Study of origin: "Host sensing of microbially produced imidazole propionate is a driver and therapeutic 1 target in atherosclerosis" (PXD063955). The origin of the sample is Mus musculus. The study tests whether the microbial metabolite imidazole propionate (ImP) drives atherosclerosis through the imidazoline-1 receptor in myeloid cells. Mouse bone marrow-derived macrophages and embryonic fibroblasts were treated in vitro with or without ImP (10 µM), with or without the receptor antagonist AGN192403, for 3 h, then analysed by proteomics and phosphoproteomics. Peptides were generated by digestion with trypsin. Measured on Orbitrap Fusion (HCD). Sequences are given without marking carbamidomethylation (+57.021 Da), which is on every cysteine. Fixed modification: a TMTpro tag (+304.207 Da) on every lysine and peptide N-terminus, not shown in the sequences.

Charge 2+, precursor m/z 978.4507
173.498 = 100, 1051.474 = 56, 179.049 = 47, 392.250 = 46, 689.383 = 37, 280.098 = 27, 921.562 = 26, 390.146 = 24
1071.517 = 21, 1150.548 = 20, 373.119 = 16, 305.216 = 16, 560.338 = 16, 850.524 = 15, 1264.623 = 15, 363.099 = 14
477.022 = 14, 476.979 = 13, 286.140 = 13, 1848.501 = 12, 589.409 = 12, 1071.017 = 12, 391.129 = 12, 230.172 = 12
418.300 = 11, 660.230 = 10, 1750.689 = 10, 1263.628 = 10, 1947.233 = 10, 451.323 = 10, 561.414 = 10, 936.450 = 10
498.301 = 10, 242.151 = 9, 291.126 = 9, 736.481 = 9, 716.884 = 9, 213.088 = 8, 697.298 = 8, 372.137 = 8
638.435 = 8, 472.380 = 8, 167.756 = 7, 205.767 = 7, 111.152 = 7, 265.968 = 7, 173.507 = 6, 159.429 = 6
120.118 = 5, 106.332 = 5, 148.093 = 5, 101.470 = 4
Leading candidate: SPAESCDVLGDIQTC
Confidence in the match: very high
PTMs: only the fixed ones; Error: -3.5 ppm; Intensity explained: 45%; Bond coverage: 9 of 14; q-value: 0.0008; Source protein: Myb-binding protein 1A (Mybbp1a, Q7TPV4); Residues: 607-621; Organism: Mus musculus; Neutral mass: 1954.887 Da
What each peak is:
- b(7), 1051.47
- y(1), 179.05
- b(1), 392.25
- b(4), 689.38
- y(2), 280.10
- y(3)-H2O, 390.15
- b(8), 1150.55
- tag ion, 305.22
- b(3), 560.34
- b(9) M+1, 1264.62
- internal-SCD, 363.10
- internal-LGD, 286.14
- y(3)-NH3, 391.13
- internal-PAESCD, 660.23
- b(9), 1263.63
- b(6), 936.45